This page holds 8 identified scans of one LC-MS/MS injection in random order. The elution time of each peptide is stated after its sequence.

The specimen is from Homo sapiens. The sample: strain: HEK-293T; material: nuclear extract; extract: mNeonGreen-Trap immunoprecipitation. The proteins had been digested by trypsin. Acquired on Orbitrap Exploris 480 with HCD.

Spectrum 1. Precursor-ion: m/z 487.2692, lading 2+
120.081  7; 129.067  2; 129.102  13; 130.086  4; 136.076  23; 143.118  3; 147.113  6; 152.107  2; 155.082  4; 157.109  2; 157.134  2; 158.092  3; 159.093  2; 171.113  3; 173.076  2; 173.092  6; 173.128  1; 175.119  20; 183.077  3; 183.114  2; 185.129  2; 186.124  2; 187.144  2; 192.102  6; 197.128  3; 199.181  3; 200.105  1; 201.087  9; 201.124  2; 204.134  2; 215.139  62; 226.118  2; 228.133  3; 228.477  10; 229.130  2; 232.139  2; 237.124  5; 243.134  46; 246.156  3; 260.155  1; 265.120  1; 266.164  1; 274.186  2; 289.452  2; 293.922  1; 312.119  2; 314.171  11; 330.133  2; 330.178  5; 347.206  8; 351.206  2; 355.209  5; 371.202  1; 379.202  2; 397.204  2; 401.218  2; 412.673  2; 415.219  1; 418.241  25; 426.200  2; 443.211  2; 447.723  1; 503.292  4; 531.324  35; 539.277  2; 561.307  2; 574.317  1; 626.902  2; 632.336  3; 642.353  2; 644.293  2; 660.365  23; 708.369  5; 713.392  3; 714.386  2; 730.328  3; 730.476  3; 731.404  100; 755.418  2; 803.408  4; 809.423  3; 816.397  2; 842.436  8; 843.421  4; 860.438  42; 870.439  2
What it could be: {"LEAELATAR": "99%"}
Interpreted peaks: 155.082: internal-AT-H2O, 157.109: y1-H2O, 157.134: internal-LA-CO, 158.092: y1-NH3, 173.092: internal-AT, 175.119: y1, 183.077: internal-EA-H2O, 185.129: internal-LA, 201.087: internal-EA, 215.139: a2, 229.130: y2-NH3, 243.134: b2, 246.156: y2, 266.164: y5++, 314.171: b3, 330.178: y3-NH3, 347.206: y3, 401.218: y4-NH3, 415.219: a4, 418.241: y4, 443.211: b4, 531.324: y5, 642.353: y6-H2O, 660.365: y6, 713.392: y7-H2O, 731.404: y7, 842.436: y8-H2O, 843.421: y8-NH3, 860.438: y8
RT: 36.0 min

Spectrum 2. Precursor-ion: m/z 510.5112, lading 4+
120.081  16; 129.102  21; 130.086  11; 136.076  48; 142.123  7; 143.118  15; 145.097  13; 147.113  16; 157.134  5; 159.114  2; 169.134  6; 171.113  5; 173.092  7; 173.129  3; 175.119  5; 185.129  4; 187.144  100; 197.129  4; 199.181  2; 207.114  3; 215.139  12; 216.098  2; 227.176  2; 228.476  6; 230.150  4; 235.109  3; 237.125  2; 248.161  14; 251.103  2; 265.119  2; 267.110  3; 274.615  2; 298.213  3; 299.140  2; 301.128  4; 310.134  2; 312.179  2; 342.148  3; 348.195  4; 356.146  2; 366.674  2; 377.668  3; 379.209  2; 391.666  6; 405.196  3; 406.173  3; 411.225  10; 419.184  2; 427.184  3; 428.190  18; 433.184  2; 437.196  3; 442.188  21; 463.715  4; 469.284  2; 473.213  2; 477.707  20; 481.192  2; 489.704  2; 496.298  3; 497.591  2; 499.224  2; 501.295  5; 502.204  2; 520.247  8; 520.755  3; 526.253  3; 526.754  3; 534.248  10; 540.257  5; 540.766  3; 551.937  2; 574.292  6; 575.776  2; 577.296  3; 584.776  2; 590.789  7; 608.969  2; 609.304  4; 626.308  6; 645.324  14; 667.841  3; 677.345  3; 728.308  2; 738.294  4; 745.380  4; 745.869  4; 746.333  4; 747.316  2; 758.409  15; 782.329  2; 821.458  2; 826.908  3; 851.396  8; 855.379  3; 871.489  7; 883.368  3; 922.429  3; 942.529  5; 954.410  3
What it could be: {"TITAYHESGHAIIAYYTK": "99%"}
Interpreted peaks: 129.102: y1-H2O, 130.086: y1-NH3, 136.076: Y immonium, 145.097: internal-TA-CO, 147.113: y1, 157.134: internal-AI-CO, 173.092: internal-TA, 185.129: internal-AI, 187.144: a2, 197.129: b2-H2O, 199.181: internal-II-CO, 207.114: internal-AY-CO, 215.139: b2, 227.176: internal-II, 230.150: y2-H2O, 235.109: internal-AY, 237.125: internal-YT-CO, 248.161: y2, 265.119: internal-YT, 267.110: internal-HE, 298.213: internal-AII, 301.128: internal-YH, 348.195: internal-IAY, 379.209: internal-GHAI, 411.225: y3, 473.213: internal-TAYH, 540.257: b10-H2O++, 574.292: y4, 584.776: b11++, 608.969: y16+++, 609.304: y16+++ 13C, 645.324: y5, 667.841: y12-H2O++, 745.380: y13++, 758.409: y6, 826.908: y14++, 871.489: y7, 942.529: y8
RT: 46.6 min

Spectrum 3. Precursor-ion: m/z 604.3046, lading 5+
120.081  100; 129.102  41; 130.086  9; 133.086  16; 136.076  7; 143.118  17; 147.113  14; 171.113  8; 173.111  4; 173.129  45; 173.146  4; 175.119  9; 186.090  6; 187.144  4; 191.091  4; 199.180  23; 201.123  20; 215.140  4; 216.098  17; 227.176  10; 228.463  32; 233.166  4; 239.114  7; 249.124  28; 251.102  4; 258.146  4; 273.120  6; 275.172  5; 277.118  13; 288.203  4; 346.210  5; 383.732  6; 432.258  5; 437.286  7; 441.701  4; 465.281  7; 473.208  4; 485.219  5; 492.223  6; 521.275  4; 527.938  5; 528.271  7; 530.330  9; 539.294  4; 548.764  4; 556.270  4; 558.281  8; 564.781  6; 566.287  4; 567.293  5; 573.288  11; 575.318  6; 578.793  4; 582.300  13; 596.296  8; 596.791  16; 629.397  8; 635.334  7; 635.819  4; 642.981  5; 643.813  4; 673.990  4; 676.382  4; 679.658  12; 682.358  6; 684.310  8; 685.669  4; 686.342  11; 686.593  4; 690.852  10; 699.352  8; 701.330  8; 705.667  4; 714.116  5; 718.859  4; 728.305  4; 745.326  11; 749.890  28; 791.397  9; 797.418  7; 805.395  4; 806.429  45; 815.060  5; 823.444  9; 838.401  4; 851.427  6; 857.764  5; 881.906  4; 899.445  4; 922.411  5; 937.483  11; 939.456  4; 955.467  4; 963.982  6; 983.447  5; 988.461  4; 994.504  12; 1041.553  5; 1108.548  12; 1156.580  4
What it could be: {"FEGLKEFLQQTDDRFHEMHVALAQK": "99%"}
Interpreted peaks: 120.081: F immonium, 129.102: y1-H2O, 130.086: y1-NH3, 147.113: y1, 249.124: a2, 258.146: y2-NH3, 275.172: y2, 277.118: b2, 346.210: y3, 383.732: y7++, 527.938: y13+++, 528.271: y13+++ 13C, 530.330: y5, 566.287: y14+++, 573.288: y10-H2O++, 575.318: b5, 582.300: y10++, 629.397: y6, 686.342: b6-H2O, 718.859: b12++, 791.397: y13++, 815.060: y20+++, 851.427: b7, 857.764: y21+++, 899.445: y15++
RT: 75.5 min

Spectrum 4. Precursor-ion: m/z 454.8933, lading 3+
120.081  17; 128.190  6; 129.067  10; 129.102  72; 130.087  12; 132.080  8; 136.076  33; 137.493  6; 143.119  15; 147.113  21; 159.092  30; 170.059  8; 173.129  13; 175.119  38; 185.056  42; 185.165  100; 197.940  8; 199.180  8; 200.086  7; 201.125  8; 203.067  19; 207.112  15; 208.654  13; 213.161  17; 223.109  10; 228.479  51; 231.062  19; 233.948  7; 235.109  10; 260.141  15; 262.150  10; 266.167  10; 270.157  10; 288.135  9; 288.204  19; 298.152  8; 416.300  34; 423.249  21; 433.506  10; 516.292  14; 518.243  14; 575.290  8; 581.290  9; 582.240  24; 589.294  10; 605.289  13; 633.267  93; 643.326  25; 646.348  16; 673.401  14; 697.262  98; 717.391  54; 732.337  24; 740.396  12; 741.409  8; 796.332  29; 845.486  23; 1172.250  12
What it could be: {"DDTWKADDLRK": "99%"}
Interpreted peaks: 129.102: y1-H2O, 130.087: y1-NH3, 147.113: y1, 159.092: W immonium, 203.067: a2, 208.654: y3++, 231.062: b2, 266.167: y4++, 416.300: y3, 423.249: y7++, 516.292: y8++, 646.348: y5, 717.391: y6, 845.486: y7
RT: 31.9 min

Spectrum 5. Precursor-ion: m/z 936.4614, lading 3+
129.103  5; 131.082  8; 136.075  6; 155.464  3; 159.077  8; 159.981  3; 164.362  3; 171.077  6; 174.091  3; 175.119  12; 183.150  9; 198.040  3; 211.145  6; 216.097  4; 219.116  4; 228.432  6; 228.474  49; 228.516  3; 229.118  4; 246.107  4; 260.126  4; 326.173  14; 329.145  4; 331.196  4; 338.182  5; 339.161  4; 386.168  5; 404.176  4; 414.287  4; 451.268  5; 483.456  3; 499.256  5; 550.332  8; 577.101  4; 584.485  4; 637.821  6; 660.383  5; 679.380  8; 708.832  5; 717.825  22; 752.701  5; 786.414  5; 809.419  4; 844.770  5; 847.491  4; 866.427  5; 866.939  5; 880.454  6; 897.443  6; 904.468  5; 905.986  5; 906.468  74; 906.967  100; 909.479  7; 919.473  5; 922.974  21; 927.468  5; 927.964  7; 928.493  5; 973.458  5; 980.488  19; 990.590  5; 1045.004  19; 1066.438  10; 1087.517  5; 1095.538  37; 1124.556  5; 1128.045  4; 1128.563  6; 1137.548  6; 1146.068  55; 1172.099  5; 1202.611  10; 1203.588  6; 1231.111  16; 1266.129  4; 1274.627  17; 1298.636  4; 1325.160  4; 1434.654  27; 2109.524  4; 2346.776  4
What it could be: {"SATSGLTTEDLNLTENISQGDRISER": "99%"}
Interpreted peaks: 131.082: a2, 159.077: b2, 175.119: y1, 246.107: internal-TSG, 260.126: b3, 329.145: b4-H2O, 386.168: b5-H2O, 404.176: b5, 499.256: b6-H2O, 637.821: y11++, 660.383: y5, 809.419: y14++, 866.427: y15++, 922.974: y16++, 980.488: y17++, 1045.004: y18++, 1095.538: y19++, 1137.548: y20-NH3++, 1146.068: y20++, 1202.611: y21++, 1231.111: y22++, 1266.129: y23-NH3++, 1274.627: y11, 1325.160: y24++
RT: 63.3 min

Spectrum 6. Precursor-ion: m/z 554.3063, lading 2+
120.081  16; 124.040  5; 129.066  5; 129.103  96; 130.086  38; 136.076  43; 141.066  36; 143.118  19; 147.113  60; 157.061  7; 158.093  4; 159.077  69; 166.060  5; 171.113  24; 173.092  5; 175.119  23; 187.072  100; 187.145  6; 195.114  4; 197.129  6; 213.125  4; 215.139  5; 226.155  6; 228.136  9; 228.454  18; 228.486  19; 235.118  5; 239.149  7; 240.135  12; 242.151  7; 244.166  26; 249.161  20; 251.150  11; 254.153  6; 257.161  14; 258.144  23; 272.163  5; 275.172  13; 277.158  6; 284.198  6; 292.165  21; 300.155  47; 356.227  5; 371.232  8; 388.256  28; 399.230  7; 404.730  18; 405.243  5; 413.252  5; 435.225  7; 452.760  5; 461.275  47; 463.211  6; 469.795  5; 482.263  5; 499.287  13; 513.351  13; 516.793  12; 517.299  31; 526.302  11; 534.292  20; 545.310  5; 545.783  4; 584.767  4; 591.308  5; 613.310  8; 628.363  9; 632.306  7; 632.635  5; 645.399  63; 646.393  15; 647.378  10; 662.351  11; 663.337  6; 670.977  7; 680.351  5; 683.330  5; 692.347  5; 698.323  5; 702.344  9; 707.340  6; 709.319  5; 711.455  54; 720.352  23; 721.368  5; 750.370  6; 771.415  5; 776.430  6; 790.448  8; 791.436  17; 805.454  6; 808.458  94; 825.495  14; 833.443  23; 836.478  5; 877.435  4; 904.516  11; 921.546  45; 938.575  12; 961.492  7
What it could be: {"GELYKELQK": "99%"}
Interpreted peaks: 129.103: y1-H2O, 130.086: y1-NH3, 136.076: Y immonium, 147.113: y1, 159.077: a2, 187.072: b2, 242.151: internal-LQ, 257.161: y2-H2O, 258.144: y2-NH3, 272.163: a3, 275.172: y2, 292.165: internal-YK, 300.155: b3, 371.232: y3-NH3, 388.256: y3, 404.730: y6++, 452.760: y7-NH3++, 461.275: y7++, 499.287: y4-H2O, 516.793: y8-H2O++, 517.299: y4, 534.292: internal-ELYK, 545.310: p-H2O++, 591.308: b5, 628.363: y5-NH3, 645.399: y5, 702.344: b6-H2O, 720.352: b6, 790.448: y6-H2O, 791.436: y6-NH3, 808.458: y6, 833.443: b7, 904.516: y7-NH3, 921.546: y7, 961.492: b8
Probably mixed in: AVLNPTPIKR/2 at m/z 554.85, with 171.113: b2, 175.119: y1, 284.198: b3, 513.351: y4, 711.455: y6, 825.495: y7, 938.575: y8
RT: 31.7 min

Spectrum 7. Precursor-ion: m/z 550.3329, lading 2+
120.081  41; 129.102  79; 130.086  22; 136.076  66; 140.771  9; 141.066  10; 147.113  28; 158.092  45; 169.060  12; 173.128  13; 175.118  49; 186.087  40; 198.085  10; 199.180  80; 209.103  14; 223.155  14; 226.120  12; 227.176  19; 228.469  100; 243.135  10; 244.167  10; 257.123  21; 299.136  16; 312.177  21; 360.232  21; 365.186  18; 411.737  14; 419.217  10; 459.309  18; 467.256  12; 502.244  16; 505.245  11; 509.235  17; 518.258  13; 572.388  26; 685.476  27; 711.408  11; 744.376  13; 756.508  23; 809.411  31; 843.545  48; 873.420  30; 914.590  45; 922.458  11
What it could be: {"NAASALLVGRK": "99%"}
Interpreted peaks: 129.102: y1-H2O, 130.086: y1-NH3, 147.113: y1, 158.092: a2, 169.060: b2-NH3, 186.087: b2, 257.123: b3, 360.232: y3, 459.309: y4, 572.388: y5, 685.476: y6, 756.508: y7, 843.545: y8, 914.590: y9
RT: 34.1 min

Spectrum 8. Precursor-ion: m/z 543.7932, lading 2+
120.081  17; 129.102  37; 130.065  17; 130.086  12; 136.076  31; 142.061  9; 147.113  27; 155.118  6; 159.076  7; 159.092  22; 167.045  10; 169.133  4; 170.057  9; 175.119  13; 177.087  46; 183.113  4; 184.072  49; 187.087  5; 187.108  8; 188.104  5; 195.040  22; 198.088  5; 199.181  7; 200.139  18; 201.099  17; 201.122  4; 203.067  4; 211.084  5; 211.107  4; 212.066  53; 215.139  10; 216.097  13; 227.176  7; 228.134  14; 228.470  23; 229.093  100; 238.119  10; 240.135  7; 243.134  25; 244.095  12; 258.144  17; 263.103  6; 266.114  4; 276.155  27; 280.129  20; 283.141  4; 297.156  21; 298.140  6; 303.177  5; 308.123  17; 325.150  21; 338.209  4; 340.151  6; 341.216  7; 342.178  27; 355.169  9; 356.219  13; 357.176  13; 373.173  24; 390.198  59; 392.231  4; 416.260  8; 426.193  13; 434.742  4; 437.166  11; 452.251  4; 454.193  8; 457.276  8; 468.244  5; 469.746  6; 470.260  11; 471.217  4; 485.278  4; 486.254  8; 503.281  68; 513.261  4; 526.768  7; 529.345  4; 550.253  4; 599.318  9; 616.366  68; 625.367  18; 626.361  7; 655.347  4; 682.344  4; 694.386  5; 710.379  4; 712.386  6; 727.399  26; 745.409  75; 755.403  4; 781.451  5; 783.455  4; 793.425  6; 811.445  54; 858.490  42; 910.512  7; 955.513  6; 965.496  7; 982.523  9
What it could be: {"NNLEILNEK": "99%"}
Interpreted peaks: 129.102: y1-H2O, 130.086: y1-NH3, 147.113: y1, 199.181: internal-IL-CO, 200.139: internal-NL-CO, 201.099: a2, 211.084: b2-H2O, 212.066: b2-NH3, 215.139: internal-LE-CO, 216.097: internal-NE-CO, 227.176: internal-IL, 228.134: internal-NL, 229.093: b2, 243.134: internal-LE, 244.095: internal-NE, 258.144: y2-H2O, 276.155: y2, 325.150: b3-NH3, 338.209: internal-LEI-H2O, 341.216: internal-ILN, 342.178: b3, 356.219: internal-LEI, 357.176: internal-NLE, 373.173: y3-NH3, 390.198: y3, 454.193: b4-NH3, 470.260: internal-NLEI, 471.217: b4, 486.254: y4-NH3, 503.281: y4, 616.366: y5, 727.399: y6-H2O, 745.409: y6, 793.425: b7-H2O, 858.490: y7, 955.513: y8-NH3
RT: 46.0 min